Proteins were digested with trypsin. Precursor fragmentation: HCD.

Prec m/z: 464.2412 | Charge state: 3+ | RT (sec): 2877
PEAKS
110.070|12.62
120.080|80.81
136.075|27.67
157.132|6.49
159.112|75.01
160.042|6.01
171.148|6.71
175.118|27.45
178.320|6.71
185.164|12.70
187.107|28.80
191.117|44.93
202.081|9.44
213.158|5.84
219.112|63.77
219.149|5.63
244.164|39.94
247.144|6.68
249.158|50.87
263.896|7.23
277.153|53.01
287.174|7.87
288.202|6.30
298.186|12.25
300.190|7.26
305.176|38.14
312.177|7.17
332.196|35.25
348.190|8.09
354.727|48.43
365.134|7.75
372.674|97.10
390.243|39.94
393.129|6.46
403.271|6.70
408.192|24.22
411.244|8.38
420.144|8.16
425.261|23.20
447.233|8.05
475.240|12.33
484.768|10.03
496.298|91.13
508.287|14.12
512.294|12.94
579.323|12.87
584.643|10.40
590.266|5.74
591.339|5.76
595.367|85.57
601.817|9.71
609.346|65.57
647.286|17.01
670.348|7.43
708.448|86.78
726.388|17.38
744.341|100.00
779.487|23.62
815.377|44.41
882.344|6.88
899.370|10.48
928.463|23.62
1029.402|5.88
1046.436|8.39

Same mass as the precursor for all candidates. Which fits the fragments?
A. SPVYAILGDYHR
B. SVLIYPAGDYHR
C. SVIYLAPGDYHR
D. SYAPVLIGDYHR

SVIYLAPGDYHR, listed as C.

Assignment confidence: very strong, 99%
Peak identities: 110.07: immonium H | 136.08: immonium Y | 159.11: a2+ | 175.12: y1+ | 187.11: b2+ | 300.19: b3+ | 312.18: y2+ | 348.19: int(YLA) | 372.67: y6++ | 408.19: y7++ | 475.24: y3+ | 590.27: y4+ | 647.29: y5+ | 744.34: y6+ | 815.38: y7+ | 928.46: y8+